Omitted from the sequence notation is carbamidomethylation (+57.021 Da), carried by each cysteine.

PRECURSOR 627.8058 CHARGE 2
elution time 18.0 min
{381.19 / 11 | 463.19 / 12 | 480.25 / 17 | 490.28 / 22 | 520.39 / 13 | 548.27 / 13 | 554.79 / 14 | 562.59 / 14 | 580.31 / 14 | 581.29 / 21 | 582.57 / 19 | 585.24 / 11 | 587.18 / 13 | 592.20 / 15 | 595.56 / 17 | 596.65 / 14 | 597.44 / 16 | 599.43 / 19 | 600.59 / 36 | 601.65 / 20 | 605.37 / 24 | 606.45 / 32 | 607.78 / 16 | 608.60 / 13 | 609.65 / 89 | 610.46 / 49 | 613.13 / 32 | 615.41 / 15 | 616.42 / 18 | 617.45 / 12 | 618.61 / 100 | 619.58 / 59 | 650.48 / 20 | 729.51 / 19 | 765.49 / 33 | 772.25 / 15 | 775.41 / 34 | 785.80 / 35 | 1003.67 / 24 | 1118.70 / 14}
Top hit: HNEVGIDTNQK
Assignment confidence: 99%
Other contenders: none in contention
Calculated monoisotopic mass: 1253.6000 Da
Peak assignments: 490.28 y4; 605.37 y5; 775.41 y7; 1003.67 y9; 381.19 b3; 480.25 b4; 650.48 b6; 765.49 b7; 554.79 b10++; 463.19 b4-NH3; 618.61 prec-H2O++

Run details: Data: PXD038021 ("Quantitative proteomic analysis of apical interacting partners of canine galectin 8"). Taxonomy: Canis lupus familiaris. Experimental condition: treatment: GST-galectin 8 pull-down; extract: apical biotinylation and two-step affinity purification. Digestion of the proteins employed trypsin. How were the spectra acquired? On LTQ Orbitrap Elite, using CID. Low-resolution MS/MS; allow 0.5 m/z on fragment masses.